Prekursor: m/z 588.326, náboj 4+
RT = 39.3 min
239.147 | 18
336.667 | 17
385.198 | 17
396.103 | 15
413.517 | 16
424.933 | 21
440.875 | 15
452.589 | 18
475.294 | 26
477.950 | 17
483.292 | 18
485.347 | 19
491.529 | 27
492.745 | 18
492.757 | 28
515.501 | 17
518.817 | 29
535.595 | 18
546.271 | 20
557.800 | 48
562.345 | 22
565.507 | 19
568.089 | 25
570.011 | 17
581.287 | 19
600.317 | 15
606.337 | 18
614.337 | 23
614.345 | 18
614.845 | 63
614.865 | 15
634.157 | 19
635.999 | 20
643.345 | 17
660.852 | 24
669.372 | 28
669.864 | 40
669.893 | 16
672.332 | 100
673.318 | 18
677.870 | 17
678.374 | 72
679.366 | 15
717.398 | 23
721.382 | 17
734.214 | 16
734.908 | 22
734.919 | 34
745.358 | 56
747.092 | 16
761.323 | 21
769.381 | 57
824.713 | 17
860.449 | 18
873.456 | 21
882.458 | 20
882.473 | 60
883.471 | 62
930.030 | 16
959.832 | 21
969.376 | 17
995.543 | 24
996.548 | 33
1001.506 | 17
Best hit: ALRTDDPLLQLLQKAQQERN
Estimated confidence: 99%
Lower-ranked matches: none found
Share of listed intensity explained: 47%
Bonds covered: 10 of 19
Protein: m7GpppX diphosphatase (Dcps, Q9DAR7)
Location: 319-338
Organism: Mus musculus
Assignments:
336.667  b6^2
385.198  b7^2
452.589  y11^3
483.292  int QLLQ
492.745  y8-17^2
546.271  y4
557.800  y9^2
614.345  y10^2
669.372  y11-18^2
669.864  y11-17^2
672.332  b6
678.374  y11^2
734.919  y12^2
745.358  y6
769.381  b7
873.456  y7
882.473  b8
883.471  b8 isotope
995.543  b9
996.548  y17-18^2
1001.506  y8

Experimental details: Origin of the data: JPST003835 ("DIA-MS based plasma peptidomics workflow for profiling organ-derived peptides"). Species: Mus musculus. The sample: material: cerebellum; extract: endogenous peptide extract. No protease was added before measurement. The experiment used timsTOF HT as its mass spectrometer.